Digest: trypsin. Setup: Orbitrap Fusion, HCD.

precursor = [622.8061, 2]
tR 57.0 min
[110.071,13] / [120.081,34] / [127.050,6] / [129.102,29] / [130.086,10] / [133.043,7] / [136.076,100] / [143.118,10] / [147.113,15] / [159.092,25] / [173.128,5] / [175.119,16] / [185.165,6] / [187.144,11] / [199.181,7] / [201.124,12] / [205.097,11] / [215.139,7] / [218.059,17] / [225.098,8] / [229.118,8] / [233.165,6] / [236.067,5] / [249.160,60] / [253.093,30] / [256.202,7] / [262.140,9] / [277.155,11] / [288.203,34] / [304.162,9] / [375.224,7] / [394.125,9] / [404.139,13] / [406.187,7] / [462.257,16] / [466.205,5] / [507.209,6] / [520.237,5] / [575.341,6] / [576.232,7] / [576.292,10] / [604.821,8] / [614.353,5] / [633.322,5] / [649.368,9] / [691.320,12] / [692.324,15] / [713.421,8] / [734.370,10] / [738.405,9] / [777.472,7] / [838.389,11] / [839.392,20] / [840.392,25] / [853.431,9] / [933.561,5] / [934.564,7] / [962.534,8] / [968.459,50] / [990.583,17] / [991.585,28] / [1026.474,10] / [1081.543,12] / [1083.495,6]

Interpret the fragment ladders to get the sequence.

The precursor m/z of 622.8061 at charge 2+ translates to a neutral mass of 1243.598 Da.

y series, reading in from the C-terminus, initial value water plus a proton (19.018):
y1 147.113: +128.095 = K
y2 262.140: +115.027 = D
y3 375.224: +113.084 = L/I
y4 462.257: +87.033 = S
y5 575.341: +113.084 = L/I
y6 738.405: +163.064 = Y
y7 853.431: +115.026 = D
y8 968.459: +115.028 = D
y9 1081.543: +113.084 = L/I
Going from the last y ion to the whole peptide (MH+): 163.06 = Y

Starting from a proton (1.007), the b series reads from the N-terminus:
b2 277.155: +276.148 = a gap consistent with L/I + Y
b4 507.209: +230.054 = possibly D + D

Matched peptide: YLDDYLSIDK. Calculated mass: 1243.597 Da. Telling L from I takes more than these masses.

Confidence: firm, 99%
Assignments: 129.102 -> y1-18, 130.086 -> y1-17, 136.076 -> imm. Y, 147.113 -> y1, 249.160 -> a2, 262.140 -> y2, 277.155 -> b2, 375.224 -> y3, 394.125 -> internal DDY, 462.257 -> y4, 507.209 -> b4, 575.341 -> y5, 738.405 -> y6, 853.431 -> y7, 968.459 -> y8, 1081.543 -> y9